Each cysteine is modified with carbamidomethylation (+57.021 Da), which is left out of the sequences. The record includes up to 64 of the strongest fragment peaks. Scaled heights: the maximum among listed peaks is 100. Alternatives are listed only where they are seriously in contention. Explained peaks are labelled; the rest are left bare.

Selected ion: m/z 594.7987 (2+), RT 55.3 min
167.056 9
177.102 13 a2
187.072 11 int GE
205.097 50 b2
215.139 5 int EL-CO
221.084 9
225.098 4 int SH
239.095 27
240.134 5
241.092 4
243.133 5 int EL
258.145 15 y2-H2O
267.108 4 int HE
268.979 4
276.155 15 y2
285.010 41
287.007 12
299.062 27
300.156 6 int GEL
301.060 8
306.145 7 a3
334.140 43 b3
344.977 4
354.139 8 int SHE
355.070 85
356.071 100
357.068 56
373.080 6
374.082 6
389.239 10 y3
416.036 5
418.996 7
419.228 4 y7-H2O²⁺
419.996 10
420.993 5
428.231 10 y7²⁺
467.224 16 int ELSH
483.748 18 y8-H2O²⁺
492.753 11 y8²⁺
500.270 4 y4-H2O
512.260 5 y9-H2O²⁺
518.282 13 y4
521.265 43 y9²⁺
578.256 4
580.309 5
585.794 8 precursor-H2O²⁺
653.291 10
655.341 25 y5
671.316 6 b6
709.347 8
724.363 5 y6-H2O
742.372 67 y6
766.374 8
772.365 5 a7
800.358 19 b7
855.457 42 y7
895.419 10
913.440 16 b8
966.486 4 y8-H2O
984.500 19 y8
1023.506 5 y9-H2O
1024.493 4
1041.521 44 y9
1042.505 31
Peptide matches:
* FGELSHEIEK - 0.99
PTMs: none | Formula: C53H81N13O18 | Mass error: +0.5 ppm | Bond coverage: 8 of 9 | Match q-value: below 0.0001 | Taxon: Aquifex aeolicus | Order not fixed by the main ion series: E9-K10

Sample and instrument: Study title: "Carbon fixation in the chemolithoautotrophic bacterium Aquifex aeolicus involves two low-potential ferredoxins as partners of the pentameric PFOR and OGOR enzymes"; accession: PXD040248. The origin of the sample is Aquifex aeolicus. Experimental condition: strain: VF5; material: cells; medium: SME mineral medium with thiosulfate under H2/CO2; time: late exponential phase; extract: total protein extract (5% SDS), S-Trap digestion. Peptides were generated by digestion with trypsin. Setup: Q Exactive, HCD.